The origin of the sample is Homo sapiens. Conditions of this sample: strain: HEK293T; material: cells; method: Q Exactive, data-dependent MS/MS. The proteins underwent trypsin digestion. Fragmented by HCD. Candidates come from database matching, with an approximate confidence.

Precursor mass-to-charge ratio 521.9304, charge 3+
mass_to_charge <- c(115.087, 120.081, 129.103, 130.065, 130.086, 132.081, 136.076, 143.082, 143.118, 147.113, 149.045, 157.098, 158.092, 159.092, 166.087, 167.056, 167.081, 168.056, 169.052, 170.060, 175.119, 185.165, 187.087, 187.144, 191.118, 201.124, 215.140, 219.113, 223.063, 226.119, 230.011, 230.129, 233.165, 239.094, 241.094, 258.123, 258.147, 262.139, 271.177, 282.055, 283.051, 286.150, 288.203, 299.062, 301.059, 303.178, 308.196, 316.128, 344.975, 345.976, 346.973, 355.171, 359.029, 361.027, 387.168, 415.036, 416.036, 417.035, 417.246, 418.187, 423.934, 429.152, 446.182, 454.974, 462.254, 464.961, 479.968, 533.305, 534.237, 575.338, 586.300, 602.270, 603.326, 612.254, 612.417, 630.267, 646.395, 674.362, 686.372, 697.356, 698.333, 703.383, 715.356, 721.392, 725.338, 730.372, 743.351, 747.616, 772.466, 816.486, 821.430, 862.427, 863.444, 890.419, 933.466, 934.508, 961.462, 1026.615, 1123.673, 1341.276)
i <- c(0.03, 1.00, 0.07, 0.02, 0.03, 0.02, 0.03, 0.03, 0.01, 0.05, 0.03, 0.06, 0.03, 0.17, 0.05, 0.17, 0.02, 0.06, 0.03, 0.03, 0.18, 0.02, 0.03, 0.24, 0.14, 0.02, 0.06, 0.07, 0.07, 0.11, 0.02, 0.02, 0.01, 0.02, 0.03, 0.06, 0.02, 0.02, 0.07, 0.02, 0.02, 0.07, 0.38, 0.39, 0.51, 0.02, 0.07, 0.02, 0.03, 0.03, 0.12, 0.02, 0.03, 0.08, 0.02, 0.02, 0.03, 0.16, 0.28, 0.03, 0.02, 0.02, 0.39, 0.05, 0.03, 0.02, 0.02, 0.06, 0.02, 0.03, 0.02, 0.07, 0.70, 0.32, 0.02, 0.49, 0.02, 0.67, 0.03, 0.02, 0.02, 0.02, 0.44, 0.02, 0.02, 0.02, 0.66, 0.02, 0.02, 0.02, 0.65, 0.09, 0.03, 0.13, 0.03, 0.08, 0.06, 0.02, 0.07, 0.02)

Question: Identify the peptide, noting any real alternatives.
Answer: REC[+57.0215]PSIFAWEIR [0.99]

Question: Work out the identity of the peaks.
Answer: {"120.08": "immonium F", "603.33": "y4", "674.36": "y5", "743.35": "b6", "821.43": "y6", "630.27": "b5", "715.36": "a6", "446.18": "b3", "288.20": "y2", "612.25": "b5-H2O", "417.25": "y3", "175.12": "y1", "159.09": "immonium W", "191.12": "int. FA-CO", "890.42": "b7", "862.43": "a7", "934.51": "y7", "286.15": "b2", "602.27": "a5", "271.18": "y2-NH3", "219.11": "int. FA", "258.12": "int. AW", "961.46": "b8", "933.47": "a8", "418.19": "a3", "158.09": "y1-NH3", "201.12": "int. SI", "429.15": "b3-NH3", "316.13": "int. WE", "387.17": "int. AWE", "534.24": "int. FAWE", "725.34": "b6-H2O", "586.30": "y4-NH3", "230.13": "int. AW-CO"}

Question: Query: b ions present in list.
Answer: b2, b3, b5, b6, b7 and b8.